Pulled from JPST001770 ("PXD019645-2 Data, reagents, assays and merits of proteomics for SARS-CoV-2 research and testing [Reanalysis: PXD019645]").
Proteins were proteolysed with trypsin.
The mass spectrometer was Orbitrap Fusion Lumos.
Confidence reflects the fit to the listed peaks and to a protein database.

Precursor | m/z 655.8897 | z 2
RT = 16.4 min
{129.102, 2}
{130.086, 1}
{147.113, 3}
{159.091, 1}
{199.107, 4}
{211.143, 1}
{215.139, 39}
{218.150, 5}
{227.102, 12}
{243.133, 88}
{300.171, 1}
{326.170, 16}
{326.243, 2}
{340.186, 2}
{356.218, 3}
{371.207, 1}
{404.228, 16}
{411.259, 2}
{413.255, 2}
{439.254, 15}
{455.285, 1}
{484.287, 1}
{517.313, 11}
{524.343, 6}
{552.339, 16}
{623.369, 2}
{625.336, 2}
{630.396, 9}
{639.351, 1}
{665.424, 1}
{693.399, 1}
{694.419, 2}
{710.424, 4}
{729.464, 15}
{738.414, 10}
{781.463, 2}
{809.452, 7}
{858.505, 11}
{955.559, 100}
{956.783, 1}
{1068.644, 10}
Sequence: IEIPEVLLWAK
Conf.: 0.99
Also possible: none close
Modified residues: none; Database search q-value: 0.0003; Order not fixed by the main ion series: I1-E2
Fragment annotation: y1 = 147.113; y2 = 218.150; y3 = 404.228; y4 = 517.313; y5 = 630.396; y6 = 729.464; y7 = 858.505; y8 = 955.559; y9 = 1068.644; b2 = 243.133; b3 = 356.218; y1-H2O = 129.102; y1-NH3 = 130.086; a2 = 215.139; int(PE-CO) = 199.107; int(IP) = 211.143; int(PE) = 227.102; int(LW) = 300.171; int(PEV) = 326.170; int(VLL) = 326.243; int(EIP) = 340.186; int(LWA) = 371.207; int(LLW) = 413.255; int(IPEV) = 439.254; int(EVLL) = 455.285; int(PEVLL) = 552.339; int(PEVLLW) = 738.414; immonium W = 159.091